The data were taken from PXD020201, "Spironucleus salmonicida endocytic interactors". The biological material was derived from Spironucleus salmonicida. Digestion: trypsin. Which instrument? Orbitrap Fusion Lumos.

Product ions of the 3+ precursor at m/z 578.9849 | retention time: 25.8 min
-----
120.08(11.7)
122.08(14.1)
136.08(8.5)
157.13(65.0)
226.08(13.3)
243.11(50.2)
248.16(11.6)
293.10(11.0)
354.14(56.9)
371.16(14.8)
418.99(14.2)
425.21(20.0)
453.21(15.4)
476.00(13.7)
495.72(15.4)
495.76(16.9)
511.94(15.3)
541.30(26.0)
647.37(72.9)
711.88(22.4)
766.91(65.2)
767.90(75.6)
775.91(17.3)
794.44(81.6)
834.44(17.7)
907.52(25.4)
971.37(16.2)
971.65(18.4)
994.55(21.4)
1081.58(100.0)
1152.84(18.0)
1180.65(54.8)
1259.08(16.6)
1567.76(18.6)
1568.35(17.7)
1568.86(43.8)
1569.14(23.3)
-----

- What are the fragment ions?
  1081.58: y10
794.44: y7
647.37: y6
766.91: y14-H2O^2
157.13: a2
1180.65: y11
243.11: QN internal
541.30: y10^2
907.52: y8
711.88: y13^2
994.55: y9
775.91: y14^2
371.16: QNQ internal
120.08: F immonium
248.16: y2

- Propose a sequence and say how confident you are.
  AIQNQVSSIFGDKVTK
Reliability: high, 99%